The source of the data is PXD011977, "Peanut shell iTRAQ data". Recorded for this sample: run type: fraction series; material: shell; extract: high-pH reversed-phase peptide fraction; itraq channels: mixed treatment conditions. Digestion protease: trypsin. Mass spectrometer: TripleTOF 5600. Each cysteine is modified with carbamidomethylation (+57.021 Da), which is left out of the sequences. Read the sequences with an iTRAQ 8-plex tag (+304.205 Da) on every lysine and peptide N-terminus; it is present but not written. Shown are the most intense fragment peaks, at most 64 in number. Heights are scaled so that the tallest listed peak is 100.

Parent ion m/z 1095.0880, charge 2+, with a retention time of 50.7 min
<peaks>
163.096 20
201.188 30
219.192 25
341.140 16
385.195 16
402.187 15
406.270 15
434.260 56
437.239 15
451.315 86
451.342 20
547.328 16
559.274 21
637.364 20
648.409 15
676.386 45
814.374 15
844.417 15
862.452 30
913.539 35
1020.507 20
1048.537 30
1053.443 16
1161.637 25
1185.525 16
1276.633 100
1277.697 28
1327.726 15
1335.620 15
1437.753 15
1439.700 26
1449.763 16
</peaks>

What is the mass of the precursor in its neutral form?
2188.161 Da, the result of (m/z minus 1.00728) times 2.

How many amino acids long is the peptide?
Length: 13 residues.

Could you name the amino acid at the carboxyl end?
Residue: lysine (K).

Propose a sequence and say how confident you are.
ELEGEWLDYIADK (confidence 0.99)

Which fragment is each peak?
406.270 -> a1 | 434.260 -> b1 | 451.315 -> y1 | 676.386 -> b3 | 862.452 -> b5 | 913.539 -> y5 | 1048.537 -> b6 | 1161.637 -> b7 | 1276.633 -> b8 | 1327.726 -> y8 | 1439.700 -> b9

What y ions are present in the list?
y1, y5 and y8.

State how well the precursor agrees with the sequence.
Against the calculated m/z of 1095.0829, the error is +4.6 ppm.